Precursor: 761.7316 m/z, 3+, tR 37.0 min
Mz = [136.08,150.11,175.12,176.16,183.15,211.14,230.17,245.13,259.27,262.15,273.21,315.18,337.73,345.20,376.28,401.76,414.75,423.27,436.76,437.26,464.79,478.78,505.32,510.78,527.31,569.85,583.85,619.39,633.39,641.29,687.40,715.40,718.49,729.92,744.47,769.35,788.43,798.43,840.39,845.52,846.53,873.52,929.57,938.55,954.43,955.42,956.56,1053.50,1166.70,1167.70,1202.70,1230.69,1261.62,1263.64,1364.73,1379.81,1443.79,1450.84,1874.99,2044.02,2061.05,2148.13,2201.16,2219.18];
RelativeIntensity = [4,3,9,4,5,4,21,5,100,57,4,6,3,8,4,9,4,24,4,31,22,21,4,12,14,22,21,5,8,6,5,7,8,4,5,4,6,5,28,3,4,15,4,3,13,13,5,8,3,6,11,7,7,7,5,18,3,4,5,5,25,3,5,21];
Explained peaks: 175.12: y1 | 262.15: y2 | 641.29: y5 | 769.35: y6 | 840.39: y7 | 954.43: y8 | 1053.50: y9 | 1263.64: y11 | 345.20: b1 | 873.52: b4 | 437.26: b4^2+ | 510.78: b5^2+ | 1230.69: b7 | 245.13: y2-NH3 | 1874.99: y15-CH4SO | 956.56: b5-CH4SO | 1166.70: b7-CH4SO | 1379.81: b9-CH4SO | 1450.84: b10-CH4SO | 845.52: a4 | 1202.70: a7 | 136.08: immonium Y | 230.17: whole tag
Peptide call: (tmt)-DK(tmt)GNM(ox)PLVNAQTYDSR (confident)
Elemental formula: C91[13C]8H161N25[15N]2O32S; Calculated monoisotopic mass: 2282.1731 Da; Intensity explained: 40%; From protein: Uncharacterized protein YhbB (yhbB, O31589); Protein positions: 266-281; Neutral mass: 2282.173 Da; Order taken from the database: K2-N4, P6-L7, T12-D14

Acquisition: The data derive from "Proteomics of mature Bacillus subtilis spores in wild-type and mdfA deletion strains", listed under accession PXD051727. Sample organism: Bacillus subtilis PY79. Peptides were produced with trypsin as the protease. Tandem mass spectra were obtained on Orbitrap Fusion.